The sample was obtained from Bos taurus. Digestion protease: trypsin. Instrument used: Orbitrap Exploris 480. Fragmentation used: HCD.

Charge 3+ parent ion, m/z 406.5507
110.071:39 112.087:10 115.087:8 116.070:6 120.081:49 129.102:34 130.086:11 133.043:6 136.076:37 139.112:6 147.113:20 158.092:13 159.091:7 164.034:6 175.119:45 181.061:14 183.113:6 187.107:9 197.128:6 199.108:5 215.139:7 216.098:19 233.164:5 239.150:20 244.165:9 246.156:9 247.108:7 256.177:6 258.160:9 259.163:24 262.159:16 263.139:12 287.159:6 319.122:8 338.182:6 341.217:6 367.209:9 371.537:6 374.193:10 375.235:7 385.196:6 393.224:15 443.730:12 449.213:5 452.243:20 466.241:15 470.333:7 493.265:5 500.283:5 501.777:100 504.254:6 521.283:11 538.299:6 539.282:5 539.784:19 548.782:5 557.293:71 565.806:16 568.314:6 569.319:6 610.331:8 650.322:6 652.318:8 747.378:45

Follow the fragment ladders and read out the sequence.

The 3+ precursor at m/z 406.5507 corresponds to a neutral mass of 1216.630 Da.

Reading from the C-terminal end, the y series starts at water plus a proton (19.018):
y1 175.119: +156.101 = R
y2 246.156: +71.037 = A
y3 393.224: +147.068 = F
y4 521.283: +128.059 = Q
y5 650.322: +129.039 = E
y6 747.378: +97.056 = P
Gap from the last y ion to MH+: 470.26 = residues not identified by this step

Beginning at a proton (1.007), read the b ions from the N-terminus:
b2 216.098: +215.091 = possibly N + T, or Q + S
b ion 568.314: +352.216 = residues not identified by this step

From b 216.098, y 747.378 and the neutral mass: 255.17 = possibly R + V

Together the steps give [215.091][255.17]PEQFAR, with each open stretch written as its mass.

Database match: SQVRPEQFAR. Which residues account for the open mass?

215.091: SQ, 215.091 by calculation
255.17: VR, 255.170 by calculation
Whole peptide: calculated 1216.631 Da, measured 1216.630.

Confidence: 99%
Fragment matches: 501.777 y8++, 557.293 y9-NH3++, 120.081 imm(F), 747.378 y6, 175.119 y1, 452.243 y7++, 216.098 b2, 565.806 y9++, 393.224 y3, 158.092 y1-NH3, 443.730 y7-NH3++, 521.283 y4, 112.087 imm(R-NH3), 374.193 y6++, 246.156 y2, 256.177 VR internal, 650.322 y5, 504.254 y4-NH3, 568.314 b5, 493.265 y8-NH3++